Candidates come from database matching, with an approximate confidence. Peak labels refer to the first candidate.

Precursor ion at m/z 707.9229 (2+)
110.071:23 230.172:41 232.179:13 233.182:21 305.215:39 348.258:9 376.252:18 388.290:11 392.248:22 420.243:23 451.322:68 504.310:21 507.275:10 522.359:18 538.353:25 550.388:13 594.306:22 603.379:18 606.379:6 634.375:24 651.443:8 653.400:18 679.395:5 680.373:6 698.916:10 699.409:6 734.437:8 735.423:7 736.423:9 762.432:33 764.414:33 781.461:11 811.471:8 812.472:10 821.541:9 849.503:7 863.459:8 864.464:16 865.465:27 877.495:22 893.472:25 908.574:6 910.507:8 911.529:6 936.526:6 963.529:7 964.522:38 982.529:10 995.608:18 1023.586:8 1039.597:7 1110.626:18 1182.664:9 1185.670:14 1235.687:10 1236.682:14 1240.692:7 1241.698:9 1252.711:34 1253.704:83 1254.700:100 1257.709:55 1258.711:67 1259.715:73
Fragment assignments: 451.322 (y1+ +K(tmtpro)); 538.353 (y2+ +S); 651.443 (y3+ +L); 821.541 (y5+ +LG); 908.574 (y6+ +S); 995.608 (y7+ +S); 420.243 (b1+ +(tmtpro)-D); 507.275 (b2+ +S); 594.306 (b3+ +S); 764.414 (b5+ +LG); 877.495 (b6+ +L); 964.522 (b7+ +S); 392.248 (a1+); 736.423 (a5+); 849.503 (a6+); 698.916 (prec-H2O++); 699.409 (prec-NH3++); 305.215 (cleaved tag)
Rank 1: (tmtpro)-DSSLGLSK(tmtpro), very high
Mods: a TMTpro tag on the N-terminus and a TMTpro tag on K8; Error: -0.8 ppm; Bonds covered: 6 of 7; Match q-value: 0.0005; Stretches of unproven order: L4-G5

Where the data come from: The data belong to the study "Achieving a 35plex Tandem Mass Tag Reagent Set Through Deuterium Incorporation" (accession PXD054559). Sample from Homo sapiens. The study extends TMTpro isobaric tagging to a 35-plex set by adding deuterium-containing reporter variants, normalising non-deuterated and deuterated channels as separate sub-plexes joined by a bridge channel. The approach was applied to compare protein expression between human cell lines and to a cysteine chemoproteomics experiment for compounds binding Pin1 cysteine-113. Conditions of this sample: material: cells. The proteins had been digested by trypsin. Dissociation method: HCD.